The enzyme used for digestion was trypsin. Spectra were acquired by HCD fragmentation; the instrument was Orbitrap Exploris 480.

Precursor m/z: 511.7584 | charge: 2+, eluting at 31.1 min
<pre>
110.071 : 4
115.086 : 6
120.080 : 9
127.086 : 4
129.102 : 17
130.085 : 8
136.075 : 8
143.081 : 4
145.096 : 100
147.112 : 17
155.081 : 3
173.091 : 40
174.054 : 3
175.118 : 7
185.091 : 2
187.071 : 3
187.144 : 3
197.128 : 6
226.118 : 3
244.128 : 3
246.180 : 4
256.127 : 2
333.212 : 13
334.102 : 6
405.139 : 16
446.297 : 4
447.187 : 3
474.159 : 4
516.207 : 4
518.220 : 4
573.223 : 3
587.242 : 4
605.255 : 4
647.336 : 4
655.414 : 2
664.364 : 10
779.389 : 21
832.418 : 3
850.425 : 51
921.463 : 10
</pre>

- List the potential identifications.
  TAADW(diox)LSVK
ID confidence: fairly high, 90%

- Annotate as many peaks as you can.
  y1 147.112 | y2 246.180 | y3 333.212 | y4 446.297 | y5 664.364 | y6 779.389 | y7 850.425 | y8 921.463 | b2 173.091 | b3 244.128 | y1-H2O 129.102 | y1-NH3 130.085 | y5-NH3 647.336 | y7-H2O 832.418 | b2-H2O 155.081 | b3-H2O 226.118 | a2 145.096 | internal-AA-CO 115.086 | internal-AA 143.081 | internal-AD 187.071 | internal-DW(diox) 334.102 | internal-ADW(diox) 405.139 | internal-DW(diox)L 447.187 | internal-ADW(diox)L 518.220